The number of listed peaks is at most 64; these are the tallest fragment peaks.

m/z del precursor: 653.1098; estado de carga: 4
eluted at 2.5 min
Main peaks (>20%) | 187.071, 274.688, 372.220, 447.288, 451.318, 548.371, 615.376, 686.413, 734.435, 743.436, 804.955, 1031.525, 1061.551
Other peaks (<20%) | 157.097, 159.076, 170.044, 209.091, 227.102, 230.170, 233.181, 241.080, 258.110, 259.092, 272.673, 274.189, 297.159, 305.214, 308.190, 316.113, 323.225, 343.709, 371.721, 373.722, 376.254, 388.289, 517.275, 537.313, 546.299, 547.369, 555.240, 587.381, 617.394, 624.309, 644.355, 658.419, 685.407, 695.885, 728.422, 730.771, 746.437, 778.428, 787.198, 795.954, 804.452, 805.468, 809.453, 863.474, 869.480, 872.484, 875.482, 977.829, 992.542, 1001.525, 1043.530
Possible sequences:
- [TMTpro]-AAPAAGEEPSK[TMTpro]EEGEPK[TMTpro] (99%)
Formula: C95[13C]21H188N22[15N]6O38
Monoisotopic mass: 2608.4166 Da
Bond coverage: 13 of 16
From protein: Brain acid soluble protein 1 (BASP1, P80723)
Protein positions: 133-149
Measured neutral mass: 2608.410 Da
Cleavage: one end was not made by the enzyme
Stretches of unproven order: P9-K11, G14-E15
Ions assigned:
| m/z | ion |
|---|---|
| 159.076 | internal GE-CO |
| 187.071 | internal GE |
| 209.091 | internal EP-H2O |
| 227.102 | internal EP |
| 241.080 | internal EE-H2O |
| 258.110 | internal AGE |
| 259.092 | internal EE |
| 274.688 | y2 2+ |
| 305.214 | intact tag |
| 316.113 | internal GEE |
| 376.254 | b1 |
| 447.288 | b2 |
| 451.318 | y1 |
| 517.275 | y14 4+ |
| 548.371 | y2 |
| 555.240 | internal PAAGEE |
| 587.381 | a4 |
| 615.376 | b4 |
| 617.394 | internal PSK[TMTpro] |
| 658.419 | a5 |
| 686.413 | b5 |
| 734.435 | y4 |
| 743.436 | b6 |
| 746.437 | internal EPSK[TMTpro] |
| 778.428 | internal SK[TMTpro]EE |
| 795.954 | y9-H2O 2+ |
| 804.955 | y9 2+ |
| 809.453 | b11 2+ |
| 863.474 | y5 |
| 869.480 | y10 2+ |
| 872.484 | b7 |
| 875.482 | internal PSK[TMTpro]EE |
| 1001.525 | b8 |
| 1031.525 | b15 2+ |

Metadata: Source species: Homo sapiens. Sample conditions: run type: fraction series; material: spinal cord tissue; extract: high-pH reversed-phase peptide fraction; fraction: 54. Digestion of the proteins employed trypsin. Instrument and fragmentation method: Orbitrap Astral, HCD.